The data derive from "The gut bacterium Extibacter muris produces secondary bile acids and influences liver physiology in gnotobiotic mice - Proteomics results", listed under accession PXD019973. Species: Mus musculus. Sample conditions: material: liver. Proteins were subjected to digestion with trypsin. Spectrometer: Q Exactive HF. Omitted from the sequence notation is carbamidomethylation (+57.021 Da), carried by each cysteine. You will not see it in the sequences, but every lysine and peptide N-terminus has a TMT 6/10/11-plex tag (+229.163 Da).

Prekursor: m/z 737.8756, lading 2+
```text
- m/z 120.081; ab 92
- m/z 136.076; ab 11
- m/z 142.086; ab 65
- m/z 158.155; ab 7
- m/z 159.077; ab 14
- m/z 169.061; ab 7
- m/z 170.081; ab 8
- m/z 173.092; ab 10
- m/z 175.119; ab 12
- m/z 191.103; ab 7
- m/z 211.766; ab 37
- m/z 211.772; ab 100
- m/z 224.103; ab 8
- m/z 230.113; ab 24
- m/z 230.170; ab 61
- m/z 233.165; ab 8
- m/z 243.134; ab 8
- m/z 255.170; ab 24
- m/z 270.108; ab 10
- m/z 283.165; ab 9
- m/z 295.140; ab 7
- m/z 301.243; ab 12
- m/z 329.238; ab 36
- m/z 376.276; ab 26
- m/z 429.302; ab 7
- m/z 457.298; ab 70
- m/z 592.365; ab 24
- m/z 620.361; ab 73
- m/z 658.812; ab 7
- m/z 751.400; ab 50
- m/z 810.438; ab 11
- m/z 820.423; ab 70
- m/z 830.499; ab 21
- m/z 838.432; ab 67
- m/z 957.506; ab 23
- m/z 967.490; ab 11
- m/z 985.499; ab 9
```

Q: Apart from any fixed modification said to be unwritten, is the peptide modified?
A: The answer is no.

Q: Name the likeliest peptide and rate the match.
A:
#1 VQYMSFLEGTA (almost certain)

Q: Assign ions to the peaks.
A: 120.081 = F immonium; 136.076 = Y immonium; 159.077 = GT internal; 173.092 = y2-H2O; 191.103 = y2; 230.113 = y3-H2O; 230.170 = whole tag; 243.134 = LE internal; 301.243 = a1; 329.238 = b1; 429.302 = a2; 457.298 = b2; 592.365 = a3; 620.361 = b3; 751.400 = b4; 810.438 = a5; 820.423 = b5-H2O; 838.432 = b5; 957.506 = a6; 967.490 = b6-H2O; 985.499 = b6

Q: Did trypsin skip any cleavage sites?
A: None were missed.